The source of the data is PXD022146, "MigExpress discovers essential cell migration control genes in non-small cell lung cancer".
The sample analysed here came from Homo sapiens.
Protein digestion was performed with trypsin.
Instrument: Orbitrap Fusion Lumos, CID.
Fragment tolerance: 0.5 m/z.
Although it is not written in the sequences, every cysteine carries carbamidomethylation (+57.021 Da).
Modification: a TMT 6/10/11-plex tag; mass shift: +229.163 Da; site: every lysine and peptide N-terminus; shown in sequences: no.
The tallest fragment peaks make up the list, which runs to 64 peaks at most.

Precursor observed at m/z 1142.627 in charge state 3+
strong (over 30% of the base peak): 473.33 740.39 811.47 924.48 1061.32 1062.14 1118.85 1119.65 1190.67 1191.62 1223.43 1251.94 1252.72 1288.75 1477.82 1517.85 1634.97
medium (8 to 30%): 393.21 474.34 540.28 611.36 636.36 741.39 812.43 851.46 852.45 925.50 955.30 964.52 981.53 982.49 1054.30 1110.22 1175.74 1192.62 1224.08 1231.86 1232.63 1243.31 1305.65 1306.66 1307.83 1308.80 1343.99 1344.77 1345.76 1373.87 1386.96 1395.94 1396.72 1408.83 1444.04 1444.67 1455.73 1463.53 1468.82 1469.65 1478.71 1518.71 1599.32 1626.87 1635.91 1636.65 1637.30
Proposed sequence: YFAEALGPLQSFQARPDDLLINTYPK
Confidence in the match: 0.99
Mods: only the fixed ones; Molecular formula: C154[13C]8H247N35[15N]2O44; Monoisotopic mass: 3424.8437 Da; Cleavages seen: 15 of 25; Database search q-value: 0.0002; Organism: Homo sapiens; Neutral mass: 3424.859 Da; Order taken from the database: P8-Q10, S11-R15, P16-D17, N22-T23, P25-K26
Marked peaks: 473.33 -> y2+, 636.36 -> y3+, 851.46 -> y5+, 964.52 -> y6+, 1190.67 -> y8+, 1305.65 -> y9+, 1517.85 -> y11+, 1054.30 -> y16++, 1223.43 -> y19++, 1251.94 -> y20++, 1343.99 -> y22++, 1444.04 -> y24++, 393.21 -> b1+, 540.28 -> b2+, 611.36 -> b3+, 740.39 -> b4+, 811.47 -> b5+, 924.48 -> b6+, 981.53 -> b7+, 955.30 -> b15++, 1061.32 -> b17++, 1118.85 -> b18++, 1231.86 -> b20++, 1395.94 -> b23++, 1386.96 -> b23-H2O++, 474.34 -> y2+ isotope, 741.39 -> b4+ isotope, 812.43 -> b5+ isotope, 852.45 -> y5+ isotope, 925.50 -> b6+ isotope, 982.49 -> b7+ isotope, 1306.66 -> y9+ isotope, 1518.71 -> y11+ isotope